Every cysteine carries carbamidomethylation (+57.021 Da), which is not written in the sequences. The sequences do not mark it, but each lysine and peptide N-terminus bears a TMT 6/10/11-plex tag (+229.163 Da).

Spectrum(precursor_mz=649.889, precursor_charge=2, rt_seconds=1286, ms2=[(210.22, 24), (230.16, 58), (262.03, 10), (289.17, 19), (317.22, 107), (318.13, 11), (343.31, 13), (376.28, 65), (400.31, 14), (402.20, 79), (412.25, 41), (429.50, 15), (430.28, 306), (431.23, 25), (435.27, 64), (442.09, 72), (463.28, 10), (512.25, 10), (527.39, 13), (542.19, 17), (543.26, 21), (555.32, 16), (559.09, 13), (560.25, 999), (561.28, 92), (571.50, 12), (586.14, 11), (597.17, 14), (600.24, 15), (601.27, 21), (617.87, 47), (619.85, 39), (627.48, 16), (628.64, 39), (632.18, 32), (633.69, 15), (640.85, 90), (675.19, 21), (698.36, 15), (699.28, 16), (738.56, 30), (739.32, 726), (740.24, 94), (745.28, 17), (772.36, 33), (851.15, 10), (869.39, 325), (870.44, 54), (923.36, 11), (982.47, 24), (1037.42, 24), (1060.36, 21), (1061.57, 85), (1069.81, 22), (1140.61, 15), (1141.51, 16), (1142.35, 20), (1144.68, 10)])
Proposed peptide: SLPPDPSK (confidence 0.99)
PTMs: only the fixed ones | Share of listed intensity explained: 78% | Bonds covered: 7 of 7 | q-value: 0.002 | Protein's organism: Homo sapiens | Precursor neutral mass: 1297.763 Da | Residues the ladder does not order: none
Fragment matches:
376.28	y1
463.28	y2
560.25	y3
675.19	y4
772.36	y5
869.39	y6
435.27	y6++
982.47	y7
317.22	b1
430.28	b2
739.32	b5
543.26	y3-NH3
412.25	b2-H2O
402.20	a2
640.85	p-H2O++
431.23	b2 13C
561.28	y3 13C
740.24	b5 13C
870.44	y6 13C

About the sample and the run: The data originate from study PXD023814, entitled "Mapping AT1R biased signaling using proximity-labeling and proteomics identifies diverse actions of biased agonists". The sample comes from Homo sapiens. The sample: material: cells (streptavidin-enriched proximity-labeled proteins); genotype: doxycycline-inducible AT1R-APEX overexpression; extract: biotin-streptavidin enrichment; method: TMT multiplexed labeling, Orbitrap. Digestion: trypsin. Fragmentation technique: CID. Fragment masses are of low resolution, good to about 0.5 m/z.